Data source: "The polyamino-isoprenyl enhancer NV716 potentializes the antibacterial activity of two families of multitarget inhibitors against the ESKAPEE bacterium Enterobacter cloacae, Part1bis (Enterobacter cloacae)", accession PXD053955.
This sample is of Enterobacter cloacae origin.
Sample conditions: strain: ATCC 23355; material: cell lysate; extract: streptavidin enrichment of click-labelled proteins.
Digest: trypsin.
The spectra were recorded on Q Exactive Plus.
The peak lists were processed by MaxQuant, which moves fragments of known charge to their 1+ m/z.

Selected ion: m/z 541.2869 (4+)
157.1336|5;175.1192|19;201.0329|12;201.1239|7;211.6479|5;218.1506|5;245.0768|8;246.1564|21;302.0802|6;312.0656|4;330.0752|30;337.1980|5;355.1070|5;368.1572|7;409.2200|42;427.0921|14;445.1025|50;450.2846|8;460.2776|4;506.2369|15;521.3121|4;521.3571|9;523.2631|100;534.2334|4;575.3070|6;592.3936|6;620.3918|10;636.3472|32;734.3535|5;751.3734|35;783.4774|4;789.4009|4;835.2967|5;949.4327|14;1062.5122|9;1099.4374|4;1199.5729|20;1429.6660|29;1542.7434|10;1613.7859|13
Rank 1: KHAIVAITEHIC(cam)DVDELAK, 0.99
Monoisotopic mass: 2161.1201 Da
Precursor mass error: -0.8 ppm
Explained intensity: 27%
Backbone bonds with an ion: 12 of 18
Protein match: ATP-dependent 6-phosphofructokinase (pfkA, Q9Z6C3)
Stretches of unproven order: K1-A3, T8-E9, D13-V14, E16-L17, A18-K19
Assigned peaks: 218.1506 y2; 460.2776 y4; 575.3070 y5; 789.4009 y7; 949.4327 y8; 1062.5122 y9; 1199.5729 y10; 1429.6660 y12; 1542.7434 y13; 1613.7859 y14; 337.1980 b3; 450.2846 b4; 620.3918 b6; 201.1239 y2-NH3; 592.3936 a6; 368.1572 internal TEH